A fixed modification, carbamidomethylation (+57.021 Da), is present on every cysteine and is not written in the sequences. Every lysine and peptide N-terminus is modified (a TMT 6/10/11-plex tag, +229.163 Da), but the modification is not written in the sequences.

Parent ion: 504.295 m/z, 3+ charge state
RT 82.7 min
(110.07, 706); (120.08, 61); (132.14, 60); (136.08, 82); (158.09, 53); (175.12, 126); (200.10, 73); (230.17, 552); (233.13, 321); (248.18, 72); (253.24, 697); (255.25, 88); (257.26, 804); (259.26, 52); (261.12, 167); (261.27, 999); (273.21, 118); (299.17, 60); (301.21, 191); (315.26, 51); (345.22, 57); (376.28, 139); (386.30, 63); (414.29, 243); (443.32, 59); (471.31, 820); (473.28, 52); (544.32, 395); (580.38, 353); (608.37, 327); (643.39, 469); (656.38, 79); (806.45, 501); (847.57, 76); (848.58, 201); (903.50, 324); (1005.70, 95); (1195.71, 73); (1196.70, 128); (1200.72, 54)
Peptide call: ALGHPYVAQLGR, probability 99%
Modified residues: only the fixed ones | Elemental formula: C66[13C]4H112N19[15N]O17 | Cleavages seen: 10 of 11 | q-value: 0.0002 | Protein match: Exportin-1 (MGAL_10B000460, A0A8B6D588) | Residues whose order the peaks leave open: L10-G11
Explained peaks:
175.12 y1
345.22 y3
473.28 y4
544.32 y5
643.39 y6
806.45 y7
903.50 y8
301.21 b1
414.29 b2
471.31 b3
608.37 b4
158.09 y1-NH3
273.21 a1
386.30 a2
443.32 a3
580.38 a4
200.10 int AQ
233.13 int PY-CO
261.12 int PY
299.17 int VAQ
110.07 imm(H)
136.08 imm(Y)
230.17 cleaved tag

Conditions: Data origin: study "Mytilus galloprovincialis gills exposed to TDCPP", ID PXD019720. The sample was prepared from Mytilus galloprovincialis. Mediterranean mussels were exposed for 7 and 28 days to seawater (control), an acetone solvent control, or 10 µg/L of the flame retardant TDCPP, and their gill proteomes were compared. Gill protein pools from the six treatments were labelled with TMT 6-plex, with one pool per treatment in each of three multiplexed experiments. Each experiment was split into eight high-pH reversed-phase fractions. Sample conditions: run type: fraction series; material: gills; mixed conditions: control, solvent control (acetone) and TDCPP 10 µg/L at 7 and 28 days; extract: high pH reversed-phase peptide fraction; fraction: fraction 7. The proteins were cleaved with trypsin. Acquisition was done on LTQ Orbitrap Elite.